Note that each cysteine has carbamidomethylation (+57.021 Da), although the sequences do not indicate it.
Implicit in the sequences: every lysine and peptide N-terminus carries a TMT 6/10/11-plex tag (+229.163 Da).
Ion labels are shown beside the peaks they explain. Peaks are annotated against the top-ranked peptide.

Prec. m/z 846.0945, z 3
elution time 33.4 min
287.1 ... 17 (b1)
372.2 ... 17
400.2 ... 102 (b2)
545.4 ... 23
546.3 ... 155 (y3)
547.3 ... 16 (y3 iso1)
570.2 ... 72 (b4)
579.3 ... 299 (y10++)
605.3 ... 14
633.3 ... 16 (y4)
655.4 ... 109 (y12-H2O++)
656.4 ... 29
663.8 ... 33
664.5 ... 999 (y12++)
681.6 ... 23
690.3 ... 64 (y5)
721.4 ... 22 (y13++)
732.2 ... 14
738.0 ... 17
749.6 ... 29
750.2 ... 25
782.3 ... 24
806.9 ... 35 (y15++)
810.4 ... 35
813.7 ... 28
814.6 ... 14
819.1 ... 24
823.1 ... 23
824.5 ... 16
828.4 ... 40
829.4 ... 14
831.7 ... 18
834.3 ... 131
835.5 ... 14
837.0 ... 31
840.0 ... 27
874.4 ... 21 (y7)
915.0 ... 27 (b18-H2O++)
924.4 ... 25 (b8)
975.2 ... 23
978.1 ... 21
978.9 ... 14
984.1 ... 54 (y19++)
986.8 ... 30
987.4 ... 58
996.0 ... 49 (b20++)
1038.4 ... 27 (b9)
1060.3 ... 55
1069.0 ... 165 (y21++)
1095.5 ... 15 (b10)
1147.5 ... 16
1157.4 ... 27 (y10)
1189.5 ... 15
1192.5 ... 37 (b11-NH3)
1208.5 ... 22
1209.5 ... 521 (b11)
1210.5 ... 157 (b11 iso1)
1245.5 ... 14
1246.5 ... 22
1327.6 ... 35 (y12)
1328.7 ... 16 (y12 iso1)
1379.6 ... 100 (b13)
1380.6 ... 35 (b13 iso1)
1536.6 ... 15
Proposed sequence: GLP[Oxidation]GPP[Oxidation]GSNGNP[Oxidation]GP[Oxidation]P[Oxidation]GPSGSP[Oxidation]GK 0.55; alternatively GLP[Oxidation]GPP[Oxidation]GSNGNP[Oxidation]GPP[Oxidation]GP[Oxidation]SGSP[Oxidation]GK 0.15
Same sequence; the site is what is uncertain.

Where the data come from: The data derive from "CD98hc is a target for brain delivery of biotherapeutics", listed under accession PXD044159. The sample was sourced from Homo sapiens. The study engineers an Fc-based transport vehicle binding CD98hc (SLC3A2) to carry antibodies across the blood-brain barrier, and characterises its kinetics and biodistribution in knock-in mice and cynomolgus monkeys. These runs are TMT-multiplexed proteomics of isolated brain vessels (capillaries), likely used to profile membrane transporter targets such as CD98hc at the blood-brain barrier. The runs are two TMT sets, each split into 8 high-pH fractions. Protease: trypsin. Spectra were acquired by CID fragmentation; the instrument was Orbitrap Fusion. Low-resolution MS/MS; allow 0.5 m/z on fragment masses.